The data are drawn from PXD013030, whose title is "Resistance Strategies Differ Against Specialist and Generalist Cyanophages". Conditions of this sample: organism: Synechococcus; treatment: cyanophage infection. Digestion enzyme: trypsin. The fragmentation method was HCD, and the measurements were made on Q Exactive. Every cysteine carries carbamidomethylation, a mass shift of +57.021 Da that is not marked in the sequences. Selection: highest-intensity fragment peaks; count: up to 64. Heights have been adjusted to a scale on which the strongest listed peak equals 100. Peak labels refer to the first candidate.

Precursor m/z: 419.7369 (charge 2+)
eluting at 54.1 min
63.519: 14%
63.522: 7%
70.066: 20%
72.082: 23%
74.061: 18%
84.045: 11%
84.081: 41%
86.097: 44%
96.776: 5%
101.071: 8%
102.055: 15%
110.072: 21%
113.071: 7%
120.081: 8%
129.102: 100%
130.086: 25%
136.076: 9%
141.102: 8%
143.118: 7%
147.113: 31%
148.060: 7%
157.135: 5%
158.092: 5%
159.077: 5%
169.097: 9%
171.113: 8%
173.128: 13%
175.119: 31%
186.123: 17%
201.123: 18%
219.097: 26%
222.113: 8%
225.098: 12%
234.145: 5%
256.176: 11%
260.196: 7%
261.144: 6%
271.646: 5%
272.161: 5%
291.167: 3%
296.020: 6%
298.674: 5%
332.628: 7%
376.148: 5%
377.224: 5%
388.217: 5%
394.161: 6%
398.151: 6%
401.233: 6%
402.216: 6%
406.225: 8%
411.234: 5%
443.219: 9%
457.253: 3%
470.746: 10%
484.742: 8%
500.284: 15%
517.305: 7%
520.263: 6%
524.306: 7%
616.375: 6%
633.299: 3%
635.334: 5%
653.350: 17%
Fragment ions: [(147.113, "y1 +K"), (260.196, "y2 +L"), (524.306, "y4 +TY"), (653.350, "y5 +E"), (186.123, "b2 +GK"), (129.102, "y1-H2O"), (130.086, "y1-NH3"), (635.334, "y5-H2O"), (169.097, "b2-NH3"), (376.148, "ETY-H2O internal"), (394.161, "ETY internal"), (74.061, "Imm-T"), (84.045, "Imm-E-H2O"), (84.081, "Imm-K-NH3"), (86.097, "Imm-L/I"), (102.055, "Imm-E"), (136.076, "Imm-Y")]
Rank 1: GKETYLK (confidence 95%)
Mods: none
Elemental formula: C38H63N9O12
Calculated monoisotopic mass: 837.4596 Da
Mass error: -0.4 ppm
Intensity explained: 46%
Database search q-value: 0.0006